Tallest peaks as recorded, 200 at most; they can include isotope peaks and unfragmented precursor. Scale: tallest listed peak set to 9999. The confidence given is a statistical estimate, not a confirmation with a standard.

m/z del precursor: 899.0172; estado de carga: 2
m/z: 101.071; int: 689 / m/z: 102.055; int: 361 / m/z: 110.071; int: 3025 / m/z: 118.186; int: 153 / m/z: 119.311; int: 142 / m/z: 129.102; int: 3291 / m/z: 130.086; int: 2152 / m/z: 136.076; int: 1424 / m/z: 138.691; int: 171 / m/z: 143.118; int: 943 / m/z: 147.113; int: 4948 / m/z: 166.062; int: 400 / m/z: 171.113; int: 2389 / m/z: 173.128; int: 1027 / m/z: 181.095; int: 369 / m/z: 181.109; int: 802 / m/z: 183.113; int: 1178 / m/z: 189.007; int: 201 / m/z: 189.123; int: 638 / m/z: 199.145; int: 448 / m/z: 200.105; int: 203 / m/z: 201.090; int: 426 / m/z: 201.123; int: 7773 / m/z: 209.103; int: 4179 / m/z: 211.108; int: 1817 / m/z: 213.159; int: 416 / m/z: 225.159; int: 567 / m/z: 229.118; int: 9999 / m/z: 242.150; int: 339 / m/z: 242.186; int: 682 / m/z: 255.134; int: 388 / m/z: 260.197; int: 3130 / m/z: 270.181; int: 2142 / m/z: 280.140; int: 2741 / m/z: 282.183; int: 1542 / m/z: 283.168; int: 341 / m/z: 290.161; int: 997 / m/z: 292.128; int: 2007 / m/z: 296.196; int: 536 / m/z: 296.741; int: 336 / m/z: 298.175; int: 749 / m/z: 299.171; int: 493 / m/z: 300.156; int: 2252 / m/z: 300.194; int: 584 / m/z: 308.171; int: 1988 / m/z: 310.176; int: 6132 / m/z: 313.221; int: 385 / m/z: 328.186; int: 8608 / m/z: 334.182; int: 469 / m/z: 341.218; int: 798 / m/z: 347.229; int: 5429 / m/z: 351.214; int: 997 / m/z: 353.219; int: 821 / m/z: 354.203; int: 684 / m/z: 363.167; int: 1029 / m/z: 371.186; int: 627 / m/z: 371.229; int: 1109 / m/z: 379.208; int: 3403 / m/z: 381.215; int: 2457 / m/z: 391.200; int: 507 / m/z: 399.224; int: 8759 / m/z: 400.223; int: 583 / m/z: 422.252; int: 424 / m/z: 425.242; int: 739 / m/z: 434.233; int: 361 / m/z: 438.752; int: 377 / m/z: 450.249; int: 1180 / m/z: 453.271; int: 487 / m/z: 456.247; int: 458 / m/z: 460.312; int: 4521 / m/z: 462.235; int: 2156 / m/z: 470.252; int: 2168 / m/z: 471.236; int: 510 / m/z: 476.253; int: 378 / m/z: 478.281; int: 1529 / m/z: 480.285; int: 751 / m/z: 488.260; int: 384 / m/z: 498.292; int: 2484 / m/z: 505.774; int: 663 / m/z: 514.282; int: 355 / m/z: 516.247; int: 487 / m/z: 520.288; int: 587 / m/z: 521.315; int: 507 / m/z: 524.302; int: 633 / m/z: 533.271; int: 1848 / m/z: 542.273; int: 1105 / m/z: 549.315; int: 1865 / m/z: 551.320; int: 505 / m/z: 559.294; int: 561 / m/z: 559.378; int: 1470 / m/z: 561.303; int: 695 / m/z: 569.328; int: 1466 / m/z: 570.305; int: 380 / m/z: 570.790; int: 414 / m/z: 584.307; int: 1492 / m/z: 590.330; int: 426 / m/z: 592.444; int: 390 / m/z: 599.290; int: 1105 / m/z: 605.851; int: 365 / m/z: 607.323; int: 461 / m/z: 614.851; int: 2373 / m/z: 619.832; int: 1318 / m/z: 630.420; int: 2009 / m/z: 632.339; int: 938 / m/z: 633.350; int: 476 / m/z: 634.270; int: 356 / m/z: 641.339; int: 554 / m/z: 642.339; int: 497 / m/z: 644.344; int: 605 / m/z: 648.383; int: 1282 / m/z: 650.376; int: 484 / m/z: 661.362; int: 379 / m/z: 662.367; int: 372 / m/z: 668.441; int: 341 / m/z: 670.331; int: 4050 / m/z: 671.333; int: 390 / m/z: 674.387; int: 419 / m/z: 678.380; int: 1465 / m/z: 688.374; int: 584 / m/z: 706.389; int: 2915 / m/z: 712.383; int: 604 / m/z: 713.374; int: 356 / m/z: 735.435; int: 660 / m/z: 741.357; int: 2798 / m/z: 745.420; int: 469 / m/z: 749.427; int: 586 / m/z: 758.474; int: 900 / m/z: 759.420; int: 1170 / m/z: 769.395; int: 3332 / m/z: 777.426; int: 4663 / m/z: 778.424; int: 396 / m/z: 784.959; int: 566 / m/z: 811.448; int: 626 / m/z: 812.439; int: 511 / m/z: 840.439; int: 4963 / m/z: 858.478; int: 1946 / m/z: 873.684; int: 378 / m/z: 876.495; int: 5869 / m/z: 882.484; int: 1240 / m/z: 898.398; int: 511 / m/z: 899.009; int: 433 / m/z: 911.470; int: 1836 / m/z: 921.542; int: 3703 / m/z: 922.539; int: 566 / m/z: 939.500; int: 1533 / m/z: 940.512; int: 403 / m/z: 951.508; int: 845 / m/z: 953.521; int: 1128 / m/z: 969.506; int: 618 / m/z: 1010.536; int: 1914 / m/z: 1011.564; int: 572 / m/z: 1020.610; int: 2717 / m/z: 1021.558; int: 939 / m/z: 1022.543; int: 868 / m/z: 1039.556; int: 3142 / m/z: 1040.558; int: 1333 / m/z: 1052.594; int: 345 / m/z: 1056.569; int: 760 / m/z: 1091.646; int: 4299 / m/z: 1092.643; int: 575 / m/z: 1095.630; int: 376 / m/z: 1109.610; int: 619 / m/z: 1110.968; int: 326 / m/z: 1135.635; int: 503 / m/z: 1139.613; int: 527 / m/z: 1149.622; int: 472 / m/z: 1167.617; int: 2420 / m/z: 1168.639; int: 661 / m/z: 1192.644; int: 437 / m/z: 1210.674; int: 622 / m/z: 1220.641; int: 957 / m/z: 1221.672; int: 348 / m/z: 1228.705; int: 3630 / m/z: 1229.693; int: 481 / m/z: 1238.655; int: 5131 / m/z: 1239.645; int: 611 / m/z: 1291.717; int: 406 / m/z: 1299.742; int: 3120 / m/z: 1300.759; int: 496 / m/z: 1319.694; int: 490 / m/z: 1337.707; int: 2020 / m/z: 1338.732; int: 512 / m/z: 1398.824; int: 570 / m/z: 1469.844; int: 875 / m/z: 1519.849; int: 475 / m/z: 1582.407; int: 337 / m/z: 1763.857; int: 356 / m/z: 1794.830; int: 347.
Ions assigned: 101.07 (imm(Q)) | 102.06 (a1) | 110.07 (imm(H)) | 129.10 (y1-H2O) | 130.09 (y1-NH3) | 136.08 (imm(Y)) | 143.12 (int. VA-CO) | 147.11 (y1) | 171.11 (int. VA) | 181.11 (int. AH-CO) | 199.15 (int. VV) | 200.11 (int. QA) | 201.12 (a2) | 209.10 (int. AH) | 211.11 (b2-H2O) | 213.16 (int. VL) | 229.12 (b2) | 242.15 (int. AVA) | 242.19 (y2-H2O) | 260.20 (y2) | 270.18 (int. VVA) | 280.14 (int. AHA) | 292.13 (int. YQ) | 299.17 (int. QAV) | 300.19 (a3) | 308.17 (int. VAH) | 310.18 (b3-H2O) | 328.19 (b3) | 341.22 (int. VAVA) | 347.23 (y3) | 363.17 (int. YQA) | 371.23 (a4) | 379.21 (int. AVAH) | 381.22 (b4-H2O) | 391.20 (int. VYQ) | 399.22 (b4) | 438.75 (b9^2) | 460.31 (y4) | 462.24 (int. AVYQ) | 471.24 (int. HAVY) | 480.29 (b5-H2O) | 498.29 (b5) | 551.32 (b6-H2O) | 559.38 (y5) | 569.33 (b6) | 584.31 (b11^2) | 605.85 (y11-H2O^2) | 614.85 (y11^2) | 619.83 (b12^2) | 630.42 (y6) | 650.38 (y12^2) | 688.37 (b7-H2O) | 706.39 (b7) | 749.43 (a8) | 758.47 (y7) | 759.42 (b8-H2O) | 777.43 (b8) | 778.42 (b8 13C) | 784.96 (y15^2) | 858.48 (b9-H2O) | 876.50 (b9) | 921.54 (y8) | 922.54 (y8 13C) | 1011.56 (a10) | 1020.61 (y9) | 1039.56 (b10) | 1040.56 (b10 13C) | 1091.65 (y10) | 1092.64 (y10 13C) | 1139.61 (a11) | 1167.62 (b11) | 1220.64 (b12-H2O) | 1228.71 (y11) | 1238.66 (b12) | 1299.74 (y12) | 1469.84 (y14)
Suggested sequence: EVVAVAHAVYQAVLSLK (99%)
Mods: none | Calculated monoisotopic mass: 1796.0196 Da | Explained intensity: 66% | Bonds covered: 15 of 16 | Neutral mass: 1796.020 Da | Stretches of unproven order: E1-V2

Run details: Fragmentation was done with HCD. The sample consists of synthetic peptides.